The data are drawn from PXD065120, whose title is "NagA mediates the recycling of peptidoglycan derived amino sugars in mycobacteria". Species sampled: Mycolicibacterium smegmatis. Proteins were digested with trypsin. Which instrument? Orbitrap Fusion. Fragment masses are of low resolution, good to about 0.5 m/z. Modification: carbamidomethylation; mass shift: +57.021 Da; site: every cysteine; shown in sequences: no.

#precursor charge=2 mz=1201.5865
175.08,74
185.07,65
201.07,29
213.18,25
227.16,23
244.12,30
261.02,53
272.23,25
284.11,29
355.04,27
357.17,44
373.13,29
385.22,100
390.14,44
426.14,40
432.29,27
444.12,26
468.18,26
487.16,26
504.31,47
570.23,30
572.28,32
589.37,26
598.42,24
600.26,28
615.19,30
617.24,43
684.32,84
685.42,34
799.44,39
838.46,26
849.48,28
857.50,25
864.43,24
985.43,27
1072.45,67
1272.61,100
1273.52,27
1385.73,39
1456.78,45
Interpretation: MEENLESIALAESWDNGKPIR [99%]
Explained intensity: 61% | Backbone bonds with an ion: 14 of 20 | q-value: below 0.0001 | Precursor neutral mass: 2401.158 Da | Order not fixed by the main ion series: M1-E2, E6-I8, A11-E12, G17-K18, P19-I20
Matched peaks:
ion	m/z
y1	175.08
b2	261.02
b3-NH3	373.13
y3	385.22
b3	390.14
b4-NH3	487.16
b4	504.31
y5	570.23
a5	589.37
b5-NH3	600.26
b5	617.24
y6	684.32
y6 isotope	685.42
y7	799.44
y8	985.43
y9	1072.45
y11	1272.61
y11 isotope	1273.52
y12	1385.73
y13	1456.78